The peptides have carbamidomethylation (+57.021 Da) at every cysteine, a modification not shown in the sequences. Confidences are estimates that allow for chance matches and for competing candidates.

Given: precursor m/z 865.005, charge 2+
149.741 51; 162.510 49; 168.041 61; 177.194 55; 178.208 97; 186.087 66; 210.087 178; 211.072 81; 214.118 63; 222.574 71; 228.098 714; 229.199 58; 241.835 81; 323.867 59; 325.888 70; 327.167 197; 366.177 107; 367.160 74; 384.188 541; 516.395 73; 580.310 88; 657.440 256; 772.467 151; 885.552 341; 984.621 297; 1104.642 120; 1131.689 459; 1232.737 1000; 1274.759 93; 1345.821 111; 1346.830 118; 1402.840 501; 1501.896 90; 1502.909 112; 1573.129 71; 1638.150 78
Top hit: (+42.01)-ANVGITFVLDQIIRK - leaning, 75%
Neutral mass: 1727.995 Da
Ions assigned: {"210.087": "b2-18", "211.072": "b2-17", "214.118": "internal-NV", "228.098": "b2", "327.167": "b3", "366.177": "b4-18", "367.160": "b4-17", "384.188": "b4", "580.310": "b6-18", "657.440": "y5", "772.467": "y6", "885.552": "y7", "984.621": "y8", "1131.689": "y9", "1232.737": "y10", "1345.821": "y11", "1346.830": "y11+i", "1402.840": "y12"}

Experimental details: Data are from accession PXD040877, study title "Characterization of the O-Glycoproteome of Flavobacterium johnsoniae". The specimen is from Flavobacterium johnsoniae UW101. Experimental condition: strain: UW101; extract: SDS-PAGE gel bands, trypsin digest. The digestion used trypsin. Run on Orbitrap Fusion Lumos.